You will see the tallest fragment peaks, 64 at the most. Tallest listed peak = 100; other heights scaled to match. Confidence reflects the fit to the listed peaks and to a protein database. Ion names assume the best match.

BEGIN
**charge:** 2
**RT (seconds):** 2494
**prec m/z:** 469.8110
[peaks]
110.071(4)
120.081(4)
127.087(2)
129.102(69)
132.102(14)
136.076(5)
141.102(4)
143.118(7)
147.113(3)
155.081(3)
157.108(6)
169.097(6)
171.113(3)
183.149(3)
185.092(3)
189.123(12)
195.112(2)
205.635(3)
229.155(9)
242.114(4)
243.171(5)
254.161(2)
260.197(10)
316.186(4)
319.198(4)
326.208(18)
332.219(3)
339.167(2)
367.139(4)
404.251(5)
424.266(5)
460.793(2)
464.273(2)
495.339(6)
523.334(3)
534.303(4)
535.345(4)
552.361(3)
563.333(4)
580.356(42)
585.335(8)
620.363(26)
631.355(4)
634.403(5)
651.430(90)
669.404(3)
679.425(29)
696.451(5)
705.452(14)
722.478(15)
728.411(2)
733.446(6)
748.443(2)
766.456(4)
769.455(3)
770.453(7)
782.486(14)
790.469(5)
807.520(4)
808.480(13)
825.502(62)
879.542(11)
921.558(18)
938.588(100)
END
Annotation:
y1	132.102
y2	260.197
b2	254.161
b4	424.266
b5	523.334
b6	580.356
b7	679.425
b8	807.520
y2-NH3	243.171
b6-NH3	563.333
a5	495.339
a6	552.361
a7	651.430
Putative peptide: RPAVVGVKL - near certain, 99%
Modified residues: none; Formula: C43H79N13O10; Calculated monoisotopic mass: 937.6073 Da; Precursor mass error: +0.2 ppm; Explained intensity: 29%; Bond coverage: 6 of 8; Source protein: Voltage-dependent calcium channel subunit alpha-2/delta-2 (CACNA2D2, Q9NY47); Position in protein: 838-846; Organism: Homo sapiens; Neutral mass: 937.607 Da; Order taken from the database: R1-P2, A3-V4

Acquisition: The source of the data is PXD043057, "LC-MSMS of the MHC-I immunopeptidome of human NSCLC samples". Organism of origin: Homo sapiens. Sample details: material: lung tumor tissue; clinical group: non-small cell lung carcinoma; extract: MHC class I immunoprecipitation (W6/32), eluted peptides. The experiment did not involve protease digestion of the sample. The mass spectrometer used for acquisition was orbitrap.